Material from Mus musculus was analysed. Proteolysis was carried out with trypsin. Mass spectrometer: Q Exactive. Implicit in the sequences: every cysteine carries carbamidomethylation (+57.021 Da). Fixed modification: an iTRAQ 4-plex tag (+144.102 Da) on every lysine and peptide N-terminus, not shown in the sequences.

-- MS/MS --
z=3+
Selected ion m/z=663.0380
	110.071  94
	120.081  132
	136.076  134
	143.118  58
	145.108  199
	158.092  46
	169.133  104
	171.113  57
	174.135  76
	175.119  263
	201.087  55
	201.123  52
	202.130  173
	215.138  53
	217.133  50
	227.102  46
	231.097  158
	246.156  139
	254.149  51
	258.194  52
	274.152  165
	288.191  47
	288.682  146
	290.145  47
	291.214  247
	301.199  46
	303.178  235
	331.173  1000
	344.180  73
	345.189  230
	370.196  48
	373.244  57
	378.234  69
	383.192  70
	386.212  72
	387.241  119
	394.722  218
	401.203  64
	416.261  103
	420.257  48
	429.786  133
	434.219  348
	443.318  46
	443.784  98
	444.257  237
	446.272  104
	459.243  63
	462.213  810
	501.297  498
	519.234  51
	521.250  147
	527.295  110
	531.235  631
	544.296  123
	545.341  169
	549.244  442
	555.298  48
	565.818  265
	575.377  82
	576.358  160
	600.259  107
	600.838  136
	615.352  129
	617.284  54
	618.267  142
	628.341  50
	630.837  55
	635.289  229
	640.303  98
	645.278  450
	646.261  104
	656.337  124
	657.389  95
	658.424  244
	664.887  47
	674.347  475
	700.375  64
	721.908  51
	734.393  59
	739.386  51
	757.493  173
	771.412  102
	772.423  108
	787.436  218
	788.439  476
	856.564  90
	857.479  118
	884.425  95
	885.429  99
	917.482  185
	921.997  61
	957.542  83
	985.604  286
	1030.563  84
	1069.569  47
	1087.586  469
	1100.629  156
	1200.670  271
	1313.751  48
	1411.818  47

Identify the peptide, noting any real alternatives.
EAVTEILGIEPDREK - secure, 99%

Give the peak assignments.
788.439: y5; 674.347: b5; 1087.586: y8; 1200.670: y9; 291.214: y1; 444.257: b3; 345.189: b2; 394.722: y5²⁺; 787.436: b6; 145.108: tag ion; 917.482: y6; 274.152: b1; 576.358: y3; 288.682: y3²⁺; 246.156: a1; 600.838: y9²⁺; 656.337: b5-H2O; 544.296: y8²⁺; 857.479: y14²⁺; 527.295: b4-H2O; 772.423: y12²⁺; 416.261: a3; 771.412: y5-NH3; 1030.563: y7; 957.542: b8; 344.180: TEI internal; 386.212: y5-NH3²⁺; 401.203: AVTE internal; 459.243: y6²⁺; 721.908: y11²⁺; 420.257: y2; 1313.751: y10; 1069.569: y8-H2O

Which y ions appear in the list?
y1, y2, y3, y5, y6, y7, y8, y9, y10, y11, y12 and y14.

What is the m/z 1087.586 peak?
The ion observed at m/z 1087.586 is y8. It represents the last 8 residues (GIEPDREK), charge 1+.

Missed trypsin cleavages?
1 (after R13).

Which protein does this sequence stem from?
Translin (Tsn, Q62348), residues 117 to 131.